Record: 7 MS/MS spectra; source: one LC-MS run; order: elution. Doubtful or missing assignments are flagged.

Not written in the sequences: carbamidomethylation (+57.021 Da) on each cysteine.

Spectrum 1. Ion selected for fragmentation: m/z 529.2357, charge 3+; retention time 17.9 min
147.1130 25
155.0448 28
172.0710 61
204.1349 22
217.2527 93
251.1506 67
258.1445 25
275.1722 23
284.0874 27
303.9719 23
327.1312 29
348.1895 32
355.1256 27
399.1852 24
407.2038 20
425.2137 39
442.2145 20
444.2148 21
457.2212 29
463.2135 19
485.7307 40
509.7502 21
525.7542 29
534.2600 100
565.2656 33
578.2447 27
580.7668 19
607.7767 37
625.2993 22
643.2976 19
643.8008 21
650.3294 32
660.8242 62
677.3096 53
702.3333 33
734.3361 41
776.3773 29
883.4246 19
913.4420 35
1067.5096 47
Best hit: GNEAM(ox)PSHDLNEQK
Posterior probability: 99%
Modifications: oxidation on M5
Bonds covered: 8 of 13
Fragment assignments:
m/z 534.2600: y9^2+
m/z 172.0710: b2
m/z 1067.5096: y9
m/z 485.7307: y8^2+
m/z 607.7767: y10^2+
m/z 525.7542: y9-NH3^2+
m/z 155.0448: b2-NH3
m/z 284.0874: b3-NH3
m/z 355.1256: b4-NH3
m/z 147.1130: y1
m/z 258.1445: y2-NH3
m/z 275.1722: y2
m/z 643.8008: y11^2+ isotope
m/z 442.2145: y7^2+
m/z 643.2976: y11^2+
m/z 883.4246: y7
Probable co-eluting peptide: LHSSPQM(ox)AAQHHVVDDGSGK [z=4] - y2 204.1349, b2 251.1506, y4 348.1895, b4 425.2137, y5 463.2135, y6 578.2447, b6 650.3294, y7 677.3096, y8 776.3773, y9 913.4420

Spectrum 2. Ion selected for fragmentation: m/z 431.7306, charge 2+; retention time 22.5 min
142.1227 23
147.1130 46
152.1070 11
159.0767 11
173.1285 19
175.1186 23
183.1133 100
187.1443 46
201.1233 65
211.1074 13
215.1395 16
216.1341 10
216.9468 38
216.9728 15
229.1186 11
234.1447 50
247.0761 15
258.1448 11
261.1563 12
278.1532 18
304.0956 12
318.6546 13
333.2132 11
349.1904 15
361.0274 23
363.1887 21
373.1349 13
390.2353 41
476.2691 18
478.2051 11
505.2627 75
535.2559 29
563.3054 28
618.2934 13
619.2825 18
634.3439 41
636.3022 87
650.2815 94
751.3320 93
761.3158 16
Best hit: EVASLSEK
Posterior probability: 99%
Modifications: none
Bonds covered: 5 of 7
Fragment assignments:
m/z 201.1233: a2
m/z 147.1130: y1
m/z 634.3439: y6
m/z 563.3054: y5
m/z 363.1887: y3
m/z 476.2691: y4
m/z 211.1074: b2-H2O
m/z 229.1186: b2
m/z 258.1448: y2-H2O
Probable co-eluting peptide: LTDADAMK [z=2] - b2 215.1395, y2 278.1532, y3 349.1904, y5 535.2559, y6 650.2815, y7 751.3320

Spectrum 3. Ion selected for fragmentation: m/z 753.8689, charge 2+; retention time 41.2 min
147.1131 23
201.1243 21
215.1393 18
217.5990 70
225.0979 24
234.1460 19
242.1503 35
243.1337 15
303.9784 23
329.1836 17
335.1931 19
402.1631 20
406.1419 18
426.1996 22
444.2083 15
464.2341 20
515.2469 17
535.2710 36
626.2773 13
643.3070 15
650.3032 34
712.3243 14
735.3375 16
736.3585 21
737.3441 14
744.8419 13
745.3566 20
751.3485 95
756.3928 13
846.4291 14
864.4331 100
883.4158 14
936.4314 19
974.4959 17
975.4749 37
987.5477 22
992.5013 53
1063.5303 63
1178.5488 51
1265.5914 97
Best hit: AGISDAQLTDAETSK
Posterior probability: 99%
Modifications: none
Bonds covered: 12 of 14
Fragment assignments:
m/z 864.4331: y8
m/z 1265.5914: y12
m/z 751.3485: y7
m/z 1063.5303: y10
m/z 992.5013: y9
m/z 1178.5488: y11
m/z 975.4749: y9-NH3
m/z 535.2710: y5
m/z 242.1503: b3
m/z 650.3032: y6
m/z 147.1131: y1
m/z 426.1996: b5-H2O
m/z 201.1243: int. IS
m/z 464.2341: y4
m/z 402.1631: int. SDAQ
m/z 745.3566: p-NH3^2+
m/z 335.1931: y3
m/z 234.1460: y2
m/z 215.1393: int. LT
m/z 515.2469: b6
m/z 974.4959: y9-H2O
m/z 329.1836: b4
m/z 444.2083: b5
m/z 643.3070: b7
m/z 846.4291: y8-H2O
m/z 756.3928: b8
m/z 626.2773: b7-NH3

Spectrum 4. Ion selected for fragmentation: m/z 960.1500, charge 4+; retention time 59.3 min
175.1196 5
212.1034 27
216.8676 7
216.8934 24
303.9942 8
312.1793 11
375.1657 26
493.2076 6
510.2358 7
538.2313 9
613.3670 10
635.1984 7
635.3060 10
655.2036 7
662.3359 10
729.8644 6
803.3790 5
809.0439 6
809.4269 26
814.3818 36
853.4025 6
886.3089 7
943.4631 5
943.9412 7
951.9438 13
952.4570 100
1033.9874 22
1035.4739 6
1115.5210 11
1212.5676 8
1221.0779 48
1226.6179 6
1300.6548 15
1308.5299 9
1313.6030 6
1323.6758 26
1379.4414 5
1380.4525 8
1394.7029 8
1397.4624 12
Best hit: DGPM(ox)CM(ox)MDNQGGAPNYYPNSFSAPEHQPSALEHR
Posterior probability: 30%
Runners-up: DGPM(ox)CMM(ox)DNQGGAPNYYPNSFSAPEHQPSALEHR [30%]; DGPMCM(ox)M(ox)DNQGGAPNYYPNSFSAPEHQPSALEHR [30%]
Too few site-determining ions to place the modification firmly.
Fragment assignments (best match):
m/z 952.4570: y17^2+
m/z 1221.0779: y21^2+
m/z 814.3818: y21^3+
m/z 212.1034: int. PN
m/z 809.4269: y7
m/z 375.1657: int. PNY
m/z 1033.9874: y18^2+
m/z 1300.6548: y11
m/z 1397.4624: b13
m/z 312.1793: y2
m/z 1115.5210: y19^2+
m/z 635.3060: y17^3+
m/z 538.2313: int. PNYY
m/z 1380.4525: b13-H2O isotope
m/z 1212.5676: y21-NH3^2+
m/z 943.9412: y17-NH3^2+
m/z 1313.6030: y24^2+
m/z 729.8644: y13^2+
m/z 175.1196: y1
m/z 943.4631: y17-H2O^2+
m/z 1379.4414: b13-H2O

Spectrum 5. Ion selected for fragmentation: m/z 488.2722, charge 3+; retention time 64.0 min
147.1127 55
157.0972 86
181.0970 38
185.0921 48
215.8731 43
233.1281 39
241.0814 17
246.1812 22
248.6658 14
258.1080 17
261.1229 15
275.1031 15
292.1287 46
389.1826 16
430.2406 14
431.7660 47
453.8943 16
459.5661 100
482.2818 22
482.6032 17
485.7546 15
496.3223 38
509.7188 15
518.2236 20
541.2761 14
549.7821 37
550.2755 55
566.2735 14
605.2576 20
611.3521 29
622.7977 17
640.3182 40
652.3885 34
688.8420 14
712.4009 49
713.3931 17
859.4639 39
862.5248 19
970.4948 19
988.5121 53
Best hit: QEELTPLGVHLAR
Posterior probability: 90%
Modifications: none
Bonds covered: 3 of 12
Fragment assignments:
m/z 431.7660: y8^2+
m/z 652.3885: y6
m/z 862.5248: y8
m/z 258.1080: b2
m/z 241.0814: b2-NH3
Probable co-eluting peptide: SPYQEFTDHLVK [z=3] - y1 147.1127, b2 185.0921, y2 246.1812, y4 496.3223, b5 605.2576, y5 611.3521, y6 712.4009, y7 859.4639, y8 988.5121

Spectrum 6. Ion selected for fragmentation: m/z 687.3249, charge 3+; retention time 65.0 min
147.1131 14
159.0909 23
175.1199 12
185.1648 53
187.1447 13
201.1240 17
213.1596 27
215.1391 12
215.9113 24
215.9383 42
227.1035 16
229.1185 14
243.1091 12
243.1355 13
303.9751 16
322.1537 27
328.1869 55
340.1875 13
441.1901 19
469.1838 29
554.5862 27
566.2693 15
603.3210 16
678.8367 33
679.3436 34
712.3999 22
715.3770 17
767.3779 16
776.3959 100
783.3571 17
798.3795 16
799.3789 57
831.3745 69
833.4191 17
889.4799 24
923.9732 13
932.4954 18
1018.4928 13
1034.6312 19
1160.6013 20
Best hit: VLDAPGGGSMLVM(ox)EHLDM(ox)R
Posterior probability: 70%
Runners-up: VLDAPGGGSM(ox)LVMEHLDM(ox)R [15%]
Too few site-determining ions to place the modification firmly.
Fragment assignments (best match):
m/z 831.3745: y15^2+
m/z 799.3789: y15-CH4SO^2+
m/z 328.1869: b3
m/z 185.1648: a2
m/z 322.1537: y2
m/z 213.1596: b2
m/z 175.1199: y1

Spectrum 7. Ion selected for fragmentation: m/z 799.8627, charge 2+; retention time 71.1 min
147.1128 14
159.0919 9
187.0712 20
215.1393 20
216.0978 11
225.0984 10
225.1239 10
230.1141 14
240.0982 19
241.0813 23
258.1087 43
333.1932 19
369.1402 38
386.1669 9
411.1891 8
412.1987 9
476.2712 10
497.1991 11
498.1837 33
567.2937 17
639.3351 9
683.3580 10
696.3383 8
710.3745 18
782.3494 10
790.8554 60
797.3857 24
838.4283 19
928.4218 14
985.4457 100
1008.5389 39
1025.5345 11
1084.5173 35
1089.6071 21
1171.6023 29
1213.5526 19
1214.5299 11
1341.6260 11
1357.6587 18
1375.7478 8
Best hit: QEQEVGMTESFWK
Posterior probability: 99%
Modifications: none
Bonds covered: 10 of 12
Fragment assignments:
m/z 985.4457: y8
m/z 790.8554: p-H2O^2+
m/z 258.1087: b2
m/z 369.1402: b3-NH3
m/z 1084.5173: y9
m/z 498.1837: b4-NH3
m/z 797.3857: y6
m/z 241.0813: b2-NH3
m/z 240.0982: b2-H2O
m/z 1213.5526: y10
m/z 333.1932: y2
m/z 567.2937: y4
m/z 147.1128: y1
m/z 230.1141: a2
m/z 928.4218: y7
m/z 1341.6260: y11
m/z 497.1991: b4-H2O
m/z 386.1669: b3
m/z 159.0919: Imm-W
m/z 696.3383: y5
Probable co-eluting peptide: ELGEYGLQAYTEVK [z=2] - y4 476.2712, y5 639.3351, y6 710.3745, y7 838.4283, y9 1008.5389, y10 1171.6023, y12 1357.6587

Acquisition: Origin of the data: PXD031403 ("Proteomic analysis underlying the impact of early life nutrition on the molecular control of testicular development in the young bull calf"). Species of origin: Bos taurus. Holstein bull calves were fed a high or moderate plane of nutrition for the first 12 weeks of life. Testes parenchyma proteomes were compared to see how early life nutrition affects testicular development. Sample details: material: testes parenchyma. Enzyme: trypsin. Precursors were fragmented using HCD; instrument: Q Exactive.